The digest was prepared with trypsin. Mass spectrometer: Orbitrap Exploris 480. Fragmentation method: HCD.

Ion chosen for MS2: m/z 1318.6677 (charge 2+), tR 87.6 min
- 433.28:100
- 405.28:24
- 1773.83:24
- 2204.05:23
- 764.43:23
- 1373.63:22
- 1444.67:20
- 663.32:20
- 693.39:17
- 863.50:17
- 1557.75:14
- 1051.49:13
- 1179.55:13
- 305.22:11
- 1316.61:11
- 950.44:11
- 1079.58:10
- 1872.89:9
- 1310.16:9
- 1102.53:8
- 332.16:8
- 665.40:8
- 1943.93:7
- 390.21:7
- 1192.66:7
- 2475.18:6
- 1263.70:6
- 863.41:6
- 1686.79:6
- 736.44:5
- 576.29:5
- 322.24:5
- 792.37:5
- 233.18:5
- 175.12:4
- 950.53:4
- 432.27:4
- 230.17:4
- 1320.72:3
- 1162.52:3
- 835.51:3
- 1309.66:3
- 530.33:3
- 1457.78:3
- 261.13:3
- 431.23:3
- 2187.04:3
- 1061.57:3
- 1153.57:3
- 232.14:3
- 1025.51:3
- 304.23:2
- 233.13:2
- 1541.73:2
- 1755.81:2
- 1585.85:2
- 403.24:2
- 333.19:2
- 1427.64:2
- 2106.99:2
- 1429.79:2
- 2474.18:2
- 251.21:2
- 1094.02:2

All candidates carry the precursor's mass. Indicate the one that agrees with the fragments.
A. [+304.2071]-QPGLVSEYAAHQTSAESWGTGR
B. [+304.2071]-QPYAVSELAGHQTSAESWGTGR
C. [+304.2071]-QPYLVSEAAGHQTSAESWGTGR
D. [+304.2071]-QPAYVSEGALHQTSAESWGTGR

B ([+304.2071]-QPYAVSELAGHQTSAESWGTGR). Matched fragment ions of the b and y series: 20 for A, 34 for B, 26 for C and 28 for D.

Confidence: 99%
Peak labels:
y1	175.12
y2	232.14
int PY-CO	233.13
int PY	261.13
cleaved tag	305.22
int PYA	332.16
y3	333.19
y4	390.21
a1	405.28
int PYAV	431.23
b1	433.28
b2	530.33
y5	576.29
y6	663.32
a3	665.40
b3	693.39
a4	736.44
b4	764.43
y7	792.37
a5	835.51
y8	863.41
b5	863.50
y9	950.44
b6	950.53
y10	1051.49
b7-H2O	1061.57
b7	1079.58
y21-NH3++	1094.02
y21++	1102.53
y11-NH3	1162.52
y11	1179.55
b8	1192.66
b9	1263.70
precursor-H2O++	1309.66
precursor-NH3++	1310.16
y12	1316.61
b10	1320.72
y13	1373.63
y14-NH3	1427.64
a11	1429.79
y14	1444.67
b11	1457.78
y15	1557.75
b12	1585.85
y16	1686.79
y17-H2O	1755.81
y17	1773.83
y18	1872.89
y19	1943.93
y20	2106.99
y21-NH3	2187.04
y21	2204.05